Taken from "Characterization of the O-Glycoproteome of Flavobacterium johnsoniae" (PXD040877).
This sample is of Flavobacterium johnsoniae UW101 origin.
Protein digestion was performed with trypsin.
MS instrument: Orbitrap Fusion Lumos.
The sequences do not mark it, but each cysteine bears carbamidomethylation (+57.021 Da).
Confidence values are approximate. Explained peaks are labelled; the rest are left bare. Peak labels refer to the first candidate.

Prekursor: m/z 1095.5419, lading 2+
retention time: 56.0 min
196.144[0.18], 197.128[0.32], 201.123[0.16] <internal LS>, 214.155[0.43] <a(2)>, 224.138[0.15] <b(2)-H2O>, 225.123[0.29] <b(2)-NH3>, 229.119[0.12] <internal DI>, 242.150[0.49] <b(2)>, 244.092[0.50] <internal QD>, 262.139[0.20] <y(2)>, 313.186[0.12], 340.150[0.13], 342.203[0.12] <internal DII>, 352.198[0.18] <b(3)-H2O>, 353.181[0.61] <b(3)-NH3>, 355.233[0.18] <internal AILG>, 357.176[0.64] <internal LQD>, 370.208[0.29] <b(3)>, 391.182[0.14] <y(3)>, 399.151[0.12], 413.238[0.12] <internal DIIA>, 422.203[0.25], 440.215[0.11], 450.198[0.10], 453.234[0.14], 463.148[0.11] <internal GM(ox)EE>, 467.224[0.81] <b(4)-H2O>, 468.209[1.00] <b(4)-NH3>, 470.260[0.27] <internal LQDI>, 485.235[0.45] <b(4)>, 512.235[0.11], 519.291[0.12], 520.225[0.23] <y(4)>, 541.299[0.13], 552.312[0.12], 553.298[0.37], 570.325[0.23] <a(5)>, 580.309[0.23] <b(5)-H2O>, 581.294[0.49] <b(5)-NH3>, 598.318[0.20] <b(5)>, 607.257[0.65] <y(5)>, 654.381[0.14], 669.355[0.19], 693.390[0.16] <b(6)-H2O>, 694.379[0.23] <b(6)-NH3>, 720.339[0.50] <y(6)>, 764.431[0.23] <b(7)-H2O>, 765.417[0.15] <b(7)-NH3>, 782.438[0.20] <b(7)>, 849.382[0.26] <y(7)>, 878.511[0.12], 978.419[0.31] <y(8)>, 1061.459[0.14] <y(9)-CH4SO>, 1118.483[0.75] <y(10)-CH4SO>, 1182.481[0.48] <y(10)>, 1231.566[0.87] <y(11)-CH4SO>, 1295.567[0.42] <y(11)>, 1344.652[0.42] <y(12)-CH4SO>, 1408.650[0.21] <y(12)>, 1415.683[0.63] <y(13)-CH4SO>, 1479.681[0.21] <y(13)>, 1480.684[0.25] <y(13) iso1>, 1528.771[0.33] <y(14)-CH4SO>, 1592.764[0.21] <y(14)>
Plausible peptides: {"QLQDIIAILGM(ox)EELSEEDK": "99%"}
Error: -3.7 ppm; Explained intensity: 85%; Bonds covered: 15 of 18; Measured neutral mass: 2189.069 Da